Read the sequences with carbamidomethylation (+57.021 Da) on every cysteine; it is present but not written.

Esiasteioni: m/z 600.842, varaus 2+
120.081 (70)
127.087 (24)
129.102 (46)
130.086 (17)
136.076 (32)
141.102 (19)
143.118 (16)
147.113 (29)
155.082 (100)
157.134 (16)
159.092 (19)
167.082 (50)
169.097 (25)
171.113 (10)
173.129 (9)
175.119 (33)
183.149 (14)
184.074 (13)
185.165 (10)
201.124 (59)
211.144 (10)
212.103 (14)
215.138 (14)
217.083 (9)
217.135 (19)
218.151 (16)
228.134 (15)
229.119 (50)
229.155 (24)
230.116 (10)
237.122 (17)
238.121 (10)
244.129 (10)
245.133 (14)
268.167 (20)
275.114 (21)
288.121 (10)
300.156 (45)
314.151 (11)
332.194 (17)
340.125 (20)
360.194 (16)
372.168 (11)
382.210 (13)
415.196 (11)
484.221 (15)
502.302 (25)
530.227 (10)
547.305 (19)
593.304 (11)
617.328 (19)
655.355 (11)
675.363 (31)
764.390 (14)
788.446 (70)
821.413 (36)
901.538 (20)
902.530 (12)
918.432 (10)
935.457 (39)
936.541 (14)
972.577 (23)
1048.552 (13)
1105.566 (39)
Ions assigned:
mz,ion
175.119,y1+
201.124,a2+
229.119,b2+
300.156,b3+
547.305,y4+
675.363,y5+
788.446,y6+
901.538,y7+
972.577,y8+
Top candidate: DLAILQIQMR, very strong
Mods: none | Calculated mass: 1199.6696 Da | Share of listed intensity explained: 24% | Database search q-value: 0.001 | Neutral mass: 1199.669 Da | Residues the ladder does not order: D1-L2, I7-M9

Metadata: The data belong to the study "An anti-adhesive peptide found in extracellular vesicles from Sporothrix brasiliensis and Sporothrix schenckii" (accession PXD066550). The material is from Sporothrix sp. Peptides were produced with trypsin as the protease. The instrument was Orbitrap Exploris 480, and the fragmentation method was HCD.